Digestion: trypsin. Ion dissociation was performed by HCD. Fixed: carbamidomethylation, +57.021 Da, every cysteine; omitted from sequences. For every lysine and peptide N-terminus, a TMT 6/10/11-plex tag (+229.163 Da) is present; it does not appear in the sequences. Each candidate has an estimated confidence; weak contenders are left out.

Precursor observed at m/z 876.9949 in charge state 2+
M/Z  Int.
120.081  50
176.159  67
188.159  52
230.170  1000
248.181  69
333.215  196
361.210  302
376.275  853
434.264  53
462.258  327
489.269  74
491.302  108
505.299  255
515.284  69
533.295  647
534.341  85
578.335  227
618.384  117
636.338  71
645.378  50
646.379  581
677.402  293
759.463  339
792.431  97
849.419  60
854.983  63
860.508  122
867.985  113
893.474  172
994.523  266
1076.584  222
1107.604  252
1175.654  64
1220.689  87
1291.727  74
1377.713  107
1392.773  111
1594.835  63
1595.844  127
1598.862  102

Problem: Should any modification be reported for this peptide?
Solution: No reportable modification.

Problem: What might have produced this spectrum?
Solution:
* MTAILTTDVSDK [99%]

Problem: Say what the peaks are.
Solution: 230.170 intact tag, 333.215 a1, 361.210 b1, 376.275 y1, 434.264 a2, 462.258 b2, 491.302 y2, 505.299 a3, 515.284 b3-H2O, 533.295 b3, 578.335 y3, 618.384 a4, 646.379 b4, 677.402 y4, 759.463 b5, 792.431 y5, 860.508 b6, 867.985 parent-H2O++, 893.474 y6, 994.523 y7, 1076.584 b8, 1107.604 y8, 1175.654 b9, 1220.689 y9, 1291.727 y10, 1377.713 b11, 1392.773 y11

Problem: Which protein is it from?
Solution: Ankyrin-2 (ANK2, Q01484, Homo sapiens), residues 1517 to 1528 (not unique: other genes encoding it, 1).